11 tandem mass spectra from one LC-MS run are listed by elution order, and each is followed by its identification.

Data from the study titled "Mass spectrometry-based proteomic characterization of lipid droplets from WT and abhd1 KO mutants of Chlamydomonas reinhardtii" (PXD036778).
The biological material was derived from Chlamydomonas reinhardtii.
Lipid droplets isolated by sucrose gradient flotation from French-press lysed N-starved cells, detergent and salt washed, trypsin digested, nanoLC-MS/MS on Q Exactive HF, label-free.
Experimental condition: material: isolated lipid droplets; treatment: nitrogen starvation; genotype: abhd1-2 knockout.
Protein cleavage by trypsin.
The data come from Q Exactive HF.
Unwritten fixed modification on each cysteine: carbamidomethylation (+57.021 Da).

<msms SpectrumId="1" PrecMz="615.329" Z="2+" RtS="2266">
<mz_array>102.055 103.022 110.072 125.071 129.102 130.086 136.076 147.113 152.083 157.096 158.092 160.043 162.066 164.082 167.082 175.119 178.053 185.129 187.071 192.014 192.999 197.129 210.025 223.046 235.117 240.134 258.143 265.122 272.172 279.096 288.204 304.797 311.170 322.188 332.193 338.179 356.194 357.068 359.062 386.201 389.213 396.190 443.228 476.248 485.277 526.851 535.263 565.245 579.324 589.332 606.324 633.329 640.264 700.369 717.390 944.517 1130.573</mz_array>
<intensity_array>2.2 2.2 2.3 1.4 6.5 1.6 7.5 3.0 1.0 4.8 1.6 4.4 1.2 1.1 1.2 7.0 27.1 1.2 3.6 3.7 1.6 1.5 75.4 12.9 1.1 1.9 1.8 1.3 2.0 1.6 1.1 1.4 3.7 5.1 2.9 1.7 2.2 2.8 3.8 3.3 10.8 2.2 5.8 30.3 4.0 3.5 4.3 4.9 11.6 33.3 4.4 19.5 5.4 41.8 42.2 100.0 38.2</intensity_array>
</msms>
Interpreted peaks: 147.113 -> y1 | 332.193 -> y3 | 389.213 -> y4 | 476.248 -> y5 | 589.332 -> y6 | 717.390 -> y7 | 944.517 -> y10 | 1130.573 -> y12 | 157.096 -> b2 | 130.086 -> y1-NH3 | 700.369 -> y7-NH3 | 129.102 -> a2 | 258.143 -> a3 | 606.324 -> parent-H2O²⁺ | 187.071 -> int(GE) | 356.194 -> int(GGIQ) | 386.201 -> int(QLSG) | 102.055 -> imm. E
Best candidate: VGEGGIQLSGGQK - 99%
Calculated mass: 1228.6412 Da | Matched intensity: 58% | Precursor neutral mass: 1228.643 Da | Order not fixed by the main ion series: G4-I6, G11-Q12

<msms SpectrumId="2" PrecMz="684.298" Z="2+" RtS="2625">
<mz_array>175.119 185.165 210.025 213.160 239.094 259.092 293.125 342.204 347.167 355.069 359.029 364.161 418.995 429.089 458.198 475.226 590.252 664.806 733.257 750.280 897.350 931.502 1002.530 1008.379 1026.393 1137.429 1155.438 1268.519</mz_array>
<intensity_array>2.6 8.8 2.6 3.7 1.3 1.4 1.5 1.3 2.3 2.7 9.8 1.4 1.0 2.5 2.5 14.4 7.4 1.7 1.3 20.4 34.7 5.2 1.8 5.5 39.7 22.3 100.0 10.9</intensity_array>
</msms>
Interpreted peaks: 175.119 -> y1 | 347.167 -> y3 | 475.226 -> y4 | 590.252 -> y5 | 750.280 -> y6 | 897.350 -> y7 | 1026.393 -> y8 | 1155.438 -> y9 | 1268.519 -> y10 | 213.160 -> b2 | 342.204 -> b3 | 458.198 -> y4-NH3 | 733.257 -> y6-NH3 | 1008.379 -> y8-H2O | 1137.429 -> y9-H2O | 185.165 -> a2 | 259.092 -> int(EE)
Best candidate: VIEEFCDQGDR - 99%
Calculated mass: 1366.5823 Da | Matched intensity: 90% | Precursor neutral mass: 1366.581 Da | Order not fixed by the main ion series: G9-D10

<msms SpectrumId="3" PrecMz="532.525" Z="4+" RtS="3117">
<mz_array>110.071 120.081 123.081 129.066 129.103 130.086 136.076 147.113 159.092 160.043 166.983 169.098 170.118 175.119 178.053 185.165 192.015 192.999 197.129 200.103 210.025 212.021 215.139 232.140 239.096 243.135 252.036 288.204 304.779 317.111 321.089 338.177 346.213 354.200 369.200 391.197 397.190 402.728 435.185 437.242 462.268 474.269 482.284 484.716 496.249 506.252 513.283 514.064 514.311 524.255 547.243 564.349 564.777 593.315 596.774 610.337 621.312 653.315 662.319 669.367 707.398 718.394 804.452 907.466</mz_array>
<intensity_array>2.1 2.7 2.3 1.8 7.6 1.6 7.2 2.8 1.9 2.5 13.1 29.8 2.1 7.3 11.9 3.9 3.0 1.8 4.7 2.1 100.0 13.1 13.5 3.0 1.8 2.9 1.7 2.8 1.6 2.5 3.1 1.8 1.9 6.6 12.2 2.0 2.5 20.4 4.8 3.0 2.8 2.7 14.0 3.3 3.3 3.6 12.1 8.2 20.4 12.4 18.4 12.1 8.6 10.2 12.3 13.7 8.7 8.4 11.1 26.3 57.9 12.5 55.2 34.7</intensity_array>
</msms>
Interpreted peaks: 175.119 -> y1 | 232.140 -> y2 | 369.200 -> y3 | 482.284 -> y4 | 610.337 -> y5 | 707.398 -> y6 | 354.200 -> y6²⁺ | 804.452 -> y7 | 402.728 -> y7²⁺ | 462.268 -> y12³⁺ | 243.135 -> b2 | 662.319 -> b11²⁺ | 593.315 -> y5-NH3 | 547.243 -> b9-H2O²⁺ | 596.774 -> b10-H2O²⁺ | 653.315 -> b11-H2O²⁺ | 215.139 -> a2 | 110.071 -> imm. H
Best candidate: EITM[Oxidation]DHRPDVLPPQLHGR - 99%
Calculated mass: 2126.0691 Da | Matched intensity: 40% | Precursor neutral mass: 2126.071 Da | Order not fixed by the main ion series: E1-I2, T3-H6, R7-L11

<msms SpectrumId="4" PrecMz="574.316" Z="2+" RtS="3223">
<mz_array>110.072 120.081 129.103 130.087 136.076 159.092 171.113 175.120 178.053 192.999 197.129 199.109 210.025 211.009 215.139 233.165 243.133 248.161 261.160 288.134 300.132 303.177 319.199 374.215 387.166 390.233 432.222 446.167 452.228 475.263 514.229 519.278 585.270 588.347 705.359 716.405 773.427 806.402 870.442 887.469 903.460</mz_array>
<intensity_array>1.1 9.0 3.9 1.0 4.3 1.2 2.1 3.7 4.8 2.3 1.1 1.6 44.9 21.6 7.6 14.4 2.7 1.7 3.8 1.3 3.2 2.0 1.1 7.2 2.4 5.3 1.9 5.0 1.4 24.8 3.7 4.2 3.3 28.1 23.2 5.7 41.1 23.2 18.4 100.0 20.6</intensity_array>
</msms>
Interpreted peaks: 175.120 -> y1 | 303.177 -> y3 | 374.215 -> y4 | 475.263 -> y5 | 588.347 -> y6 | 716.405 -> y7 | 773.427 -> y8 | 887.469 -> y9 | 261.160 -> b2 | 432.222 -> b4 | 870.442 -> y9-NH3 | 233.165 -> a2 | 197.129 -> int(IT-H2O) | 215.139 -> int(IT) | 300.132 -> int(NGQ) | 120.081 -> imm. F
Best candidate: FLNGQITAAGR - 99%
Calculated mass: 1146.6146 Da | Matched intensity: 59% | Precursor neutral mass: 1146.617 Da | Order not fixed by the main ion series: F1-L2, A9-G10

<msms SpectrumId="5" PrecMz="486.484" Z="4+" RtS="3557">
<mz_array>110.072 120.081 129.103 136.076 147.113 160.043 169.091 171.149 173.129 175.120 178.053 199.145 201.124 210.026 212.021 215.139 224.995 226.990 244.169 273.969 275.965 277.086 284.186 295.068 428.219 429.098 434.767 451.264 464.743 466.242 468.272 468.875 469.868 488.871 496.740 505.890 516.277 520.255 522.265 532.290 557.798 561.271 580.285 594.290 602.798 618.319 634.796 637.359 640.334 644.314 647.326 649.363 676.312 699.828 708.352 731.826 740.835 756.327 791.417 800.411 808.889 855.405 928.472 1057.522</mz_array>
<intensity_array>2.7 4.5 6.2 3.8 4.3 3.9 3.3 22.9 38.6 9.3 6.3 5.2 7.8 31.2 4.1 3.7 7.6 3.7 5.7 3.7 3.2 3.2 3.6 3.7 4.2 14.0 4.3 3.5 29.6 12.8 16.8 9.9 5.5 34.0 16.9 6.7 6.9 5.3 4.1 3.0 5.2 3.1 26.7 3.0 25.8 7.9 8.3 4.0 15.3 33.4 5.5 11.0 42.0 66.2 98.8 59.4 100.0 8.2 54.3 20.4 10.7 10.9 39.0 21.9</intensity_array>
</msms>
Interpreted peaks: 175.120 -> y1 | 466.242 -> y3 | 580.285 -> y4 | 855.405 -> y6 | 496.740 -> y7²⁺ | 561.271 -> y8²⁺ | 634.796 -> y9²⁺ | 199.145 -> b2 | 791.417 -> y6-CH4SO | 928.472 -> y7-CH4SO | 464.743 -> y7-CH4SO²⁺ | 1057.522 -> y8-CH4SO | 602.798 -> y9-CH4SO²⁺ | 171.149 -> a2 | 110.072 -> imm. H | 120.081 -> imm. F | 136.076 -> imm. Y
Best candidate: VVSIEM[Oxidation]FEHM[Oxidation]KNYQR - 90%
Calculated mass: 1941.9077 Da | Matched intensity: 28% | Precursor neutral mass: 1941.907 Da | Order not fixed by the main ion series: S3-M6, M10-K11, Y13-Q14

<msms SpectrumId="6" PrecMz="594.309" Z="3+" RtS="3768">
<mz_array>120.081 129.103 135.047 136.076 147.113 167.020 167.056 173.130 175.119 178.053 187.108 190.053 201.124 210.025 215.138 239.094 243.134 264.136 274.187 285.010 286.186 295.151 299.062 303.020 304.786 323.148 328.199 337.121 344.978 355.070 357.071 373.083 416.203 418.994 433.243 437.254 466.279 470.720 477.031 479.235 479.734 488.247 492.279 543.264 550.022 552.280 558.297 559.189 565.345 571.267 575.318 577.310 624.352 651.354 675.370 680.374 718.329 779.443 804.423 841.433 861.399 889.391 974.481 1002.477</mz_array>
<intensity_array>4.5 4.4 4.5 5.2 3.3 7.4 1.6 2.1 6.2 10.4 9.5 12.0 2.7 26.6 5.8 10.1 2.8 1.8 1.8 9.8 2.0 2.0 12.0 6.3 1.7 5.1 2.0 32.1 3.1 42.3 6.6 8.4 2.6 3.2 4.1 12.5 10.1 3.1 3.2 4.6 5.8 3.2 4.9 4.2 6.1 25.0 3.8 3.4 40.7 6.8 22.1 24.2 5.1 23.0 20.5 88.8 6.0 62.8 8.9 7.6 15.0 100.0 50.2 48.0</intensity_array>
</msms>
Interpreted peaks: 147.113 -> y1 | 466.279 -> y3 | 565.345 -> y4 | 680.374 -> y5 | 779.443 -> y6 | 718.329 -> b7 | 889.391 -> b9 | 1002.477 -> b10 | 129.103 -> y1-H2O | 286.186 -> y2-NH3 | 861.399 -> a9 | 974.481 -> a10 | 120.081 -> imm. F | 136.076 -> imm. Y
Best candidate: GGGDRQFNGLVDVYRK - 99%
Calculated mass: 1779.9016 Da | Matched intensity: 50% | Precursor neutral mass: 1779.905 Da | Order not fixed by the main ion series: G1-F7, N8-G9, Y14-R15

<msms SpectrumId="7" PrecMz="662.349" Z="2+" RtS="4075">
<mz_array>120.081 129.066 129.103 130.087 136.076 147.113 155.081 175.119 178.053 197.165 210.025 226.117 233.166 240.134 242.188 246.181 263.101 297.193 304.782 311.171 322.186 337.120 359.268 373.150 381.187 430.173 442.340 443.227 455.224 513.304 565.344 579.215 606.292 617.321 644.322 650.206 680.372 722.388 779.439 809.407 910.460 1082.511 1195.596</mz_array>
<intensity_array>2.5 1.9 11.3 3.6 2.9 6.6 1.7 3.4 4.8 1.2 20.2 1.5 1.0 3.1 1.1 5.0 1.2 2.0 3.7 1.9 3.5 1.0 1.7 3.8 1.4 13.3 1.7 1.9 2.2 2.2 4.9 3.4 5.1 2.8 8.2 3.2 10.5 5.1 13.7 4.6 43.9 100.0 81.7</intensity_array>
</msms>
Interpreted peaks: 722.388 -> y6 | 809.407 -> y7 | 910.460 -> y8 | 1082.511 -> y10 | 1195.596 -> y11 | 242.188 -> b2 | 120.081 -> imm. F
Best candidate: KLGDTSSLREAF - 90%
Calculated mass: 1322.6830 Da | Matched intensity: 60% | Precursor neutral mass: 1322.683 Da | Order not fixed by the main ion series: G3-D4, S7-F12

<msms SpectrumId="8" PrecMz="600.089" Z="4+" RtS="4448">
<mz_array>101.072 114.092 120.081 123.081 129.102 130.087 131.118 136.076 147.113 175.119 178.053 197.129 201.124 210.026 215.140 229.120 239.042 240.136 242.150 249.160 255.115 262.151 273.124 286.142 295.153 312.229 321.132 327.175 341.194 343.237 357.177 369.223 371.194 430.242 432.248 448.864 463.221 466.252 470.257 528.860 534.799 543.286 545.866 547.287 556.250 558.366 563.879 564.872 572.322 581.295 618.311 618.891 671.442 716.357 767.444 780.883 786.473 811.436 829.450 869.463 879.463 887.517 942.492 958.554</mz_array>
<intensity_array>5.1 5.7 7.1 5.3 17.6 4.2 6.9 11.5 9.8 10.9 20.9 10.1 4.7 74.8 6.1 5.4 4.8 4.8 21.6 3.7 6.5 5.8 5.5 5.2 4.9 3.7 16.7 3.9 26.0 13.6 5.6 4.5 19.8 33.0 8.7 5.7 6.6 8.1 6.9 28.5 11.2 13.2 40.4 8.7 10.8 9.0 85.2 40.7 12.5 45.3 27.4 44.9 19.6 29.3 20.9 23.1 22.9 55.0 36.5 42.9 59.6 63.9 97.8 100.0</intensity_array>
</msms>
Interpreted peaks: 147.113 -> y1 | 343.237 -> y3 | 558.366 -> y5 | 671.442 -> y6 | 786.473 -> y7 | 887.517 -> y8 | 958.554 -> y9 | 242.150 -> b2 | 129.102 -> y1-H2O | 130.087 -> y1-NH3 | 534.799 -> y10-H2O²⁺ | 470.257 -> b10-H2O²⁺ | 101.072 -> imm. Q
Best candidate: LQGGEKVTGSLQLQATDLSKPVK - 90%
Calculated mass: 2396.3275 Da | Matched intensity: 22% | Precursor neutral mass: 2396.327 Da | Order not fixed by the main ion series: L1-Q2, G3-Q14, S19-K20, P21-V22

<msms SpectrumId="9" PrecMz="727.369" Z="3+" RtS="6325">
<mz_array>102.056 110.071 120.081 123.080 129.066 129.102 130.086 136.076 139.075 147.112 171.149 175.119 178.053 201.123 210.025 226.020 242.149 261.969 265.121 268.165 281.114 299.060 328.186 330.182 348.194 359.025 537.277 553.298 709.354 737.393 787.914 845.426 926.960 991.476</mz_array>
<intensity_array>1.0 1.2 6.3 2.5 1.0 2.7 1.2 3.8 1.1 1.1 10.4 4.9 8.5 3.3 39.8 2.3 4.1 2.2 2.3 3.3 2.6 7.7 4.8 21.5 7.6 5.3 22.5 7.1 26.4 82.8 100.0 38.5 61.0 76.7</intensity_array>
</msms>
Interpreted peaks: 175.119 -> y1 | 537.277 -> y5 | 737.393 -> y14²⁺ | 787.914 -> y15²⁺ | 845.426 -> y16²⁺ | 926.960 -> y17²⁺ | 991.476 -> y18²⁺ | 328.186 -> b3 | 171.149 -> a2 | 201.123 -> int(LS) | 102.056 -> imm. E | 120.081 -> imm. F | 136.076 -> imm. Y
Best candidate: VVEYDTPSALLSRPDSAFGR - 90%
Calculated mass: 2179.0909 Da | Matched intensity: 73% | Precursor neutral mass: 2179.085 Da | Order not fixed by the main ion series: P7-D15, S16-G19

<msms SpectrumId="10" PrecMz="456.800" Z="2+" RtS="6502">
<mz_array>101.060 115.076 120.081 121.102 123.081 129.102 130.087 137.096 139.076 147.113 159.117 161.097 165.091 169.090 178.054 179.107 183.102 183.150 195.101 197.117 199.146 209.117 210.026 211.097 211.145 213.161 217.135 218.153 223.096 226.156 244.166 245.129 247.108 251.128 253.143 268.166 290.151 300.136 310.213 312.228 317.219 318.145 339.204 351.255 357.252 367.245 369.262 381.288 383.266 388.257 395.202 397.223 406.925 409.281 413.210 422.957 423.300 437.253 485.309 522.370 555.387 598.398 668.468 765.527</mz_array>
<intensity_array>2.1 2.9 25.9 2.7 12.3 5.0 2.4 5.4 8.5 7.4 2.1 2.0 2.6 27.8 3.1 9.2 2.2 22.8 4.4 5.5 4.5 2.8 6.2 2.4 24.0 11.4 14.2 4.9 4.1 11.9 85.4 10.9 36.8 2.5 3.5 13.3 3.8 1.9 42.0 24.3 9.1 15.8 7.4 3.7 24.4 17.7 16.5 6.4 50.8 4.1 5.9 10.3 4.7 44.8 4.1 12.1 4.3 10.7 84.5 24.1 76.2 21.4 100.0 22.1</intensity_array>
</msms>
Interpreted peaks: 147.113 -> y1 | 244.166 -> y2 | 357.252 -> y3 | 555.387 -> y5 | 668.468 -> y6 | 765.527 -> y7 | 383.266 -> y7²⁺ | 245.129 -> b2 | 129.102 -> y1-H2O | 130.087 -> y1-NH3 | 226.156 -> y2-H2O | 217.135 -> a2 | 183.150 -> int(PL-CO) | 199.146 -> int(VV) | 211.145 -> int(PL) | 213.161 -> int(LV) | 310.213 -> int(PLV) | 312.228 -> int(LVV) | 409.281 -> int(PLVV) | 522.370 -> int(PLVVL) | 120.081 -> imm. F
Best candidate: FPLVVLPK - 99%
Calculated mass: 911.5844 Da | Matched intensity: 61% | Precursor neutral mass: 911.585 Da | Order not fixed by the main ion series: none

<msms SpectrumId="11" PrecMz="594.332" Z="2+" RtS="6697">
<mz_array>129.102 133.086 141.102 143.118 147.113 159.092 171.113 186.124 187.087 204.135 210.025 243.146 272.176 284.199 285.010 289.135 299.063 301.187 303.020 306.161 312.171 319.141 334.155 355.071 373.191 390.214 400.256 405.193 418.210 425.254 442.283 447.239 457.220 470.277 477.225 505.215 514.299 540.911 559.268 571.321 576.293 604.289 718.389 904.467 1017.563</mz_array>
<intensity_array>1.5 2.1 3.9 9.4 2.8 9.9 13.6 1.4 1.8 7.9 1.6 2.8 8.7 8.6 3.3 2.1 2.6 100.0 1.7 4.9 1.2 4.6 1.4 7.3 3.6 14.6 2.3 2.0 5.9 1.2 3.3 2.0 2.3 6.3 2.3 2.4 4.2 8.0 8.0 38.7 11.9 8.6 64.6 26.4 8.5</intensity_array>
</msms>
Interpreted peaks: 147.113 -> y1 | 204.135 -> y2 | 301.187 -> y3 | 400.256 -> y4 | 514.299 -> y6 | 571.321 -> y7 | 718.389 -> y8 | 904.467 -> y9 | 171.113 -> b2 | 284.199 -> b3 | 470.277 -> b4 | 129.102 -> y1-H2O | 186.124 -> y2-H2O | 143.118 -> a2 | 442.283 -> a4 | 306.161 -> int(WF-CO) | 319.141 -> int(FGGG) | 334.155 -> int(WF) | 447.239 -> int(LWF) | 159.092 -> imm. W
Best candidate: AVLWFGGGVPGK - 99%
Calculated mass: 1186.6499 Da | Matched intensity: 73% | Precursor neutral mass: 1186.649 Da | Order not fixed by the main ion series: A1-V2